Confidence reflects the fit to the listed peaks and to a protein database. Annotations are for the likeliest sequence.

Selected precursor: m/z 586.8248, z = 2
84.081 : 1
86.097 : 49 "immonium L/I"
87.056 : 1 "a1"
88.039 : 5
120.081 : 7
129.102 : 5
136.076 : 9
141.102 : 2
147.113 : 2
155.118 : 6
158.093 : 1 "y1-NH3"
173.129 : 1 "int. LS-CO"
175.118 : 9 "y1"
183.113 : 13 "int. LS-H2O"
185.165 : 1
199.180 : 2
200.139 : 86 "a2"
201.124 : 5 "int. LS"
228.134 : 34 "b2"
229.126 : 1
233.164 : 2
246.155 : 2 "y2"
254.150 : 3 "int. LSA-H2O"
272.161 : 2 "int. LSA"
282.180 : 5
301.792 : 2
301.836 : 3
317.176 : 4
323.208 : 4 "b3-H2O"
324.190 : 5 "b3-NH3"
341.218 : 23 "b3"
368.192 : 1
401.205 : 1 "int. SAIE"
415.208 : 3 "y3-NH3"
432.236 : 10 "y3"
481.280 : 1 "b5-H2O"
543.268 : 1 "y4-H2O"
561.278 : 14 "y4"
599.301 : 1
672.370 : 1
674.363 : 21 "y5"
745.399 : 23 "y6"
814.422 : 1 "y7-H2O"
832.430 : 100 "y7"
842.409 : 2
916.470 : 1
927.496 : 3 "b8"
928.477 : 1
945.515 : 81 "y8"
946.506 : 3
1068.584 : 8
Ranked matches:
#1 NLLSAIEWAR	99%
Chemical formula: C53H85N15O15; Precursor mass error: +0.1 ppm; Backbone bonds with an ion: 8 of 9; Source protein: GID complex catalytic subunit 2 (SMACR_01585, A0A8S9A0R7); Order not shown by the fragments: N1-L2

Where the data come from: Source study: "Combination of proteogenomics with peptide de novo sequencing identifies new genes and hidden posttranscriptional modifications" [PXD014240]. Organism of origin: Sordaria macrospora. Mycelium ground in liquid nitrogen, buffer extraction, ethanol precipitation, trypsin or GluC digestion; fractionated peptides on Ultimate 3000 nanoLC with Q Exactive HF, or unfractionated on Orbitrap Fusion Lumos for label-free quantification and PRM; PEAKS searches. Sample conditions: strain: R19027 (wild type); genotype: wild type; genome: PRJNA391581; material: mycelium; time: 7 days; medium: BMM liquid medium; method: trypsin digestion, pH 8. Cleaved with trypsin.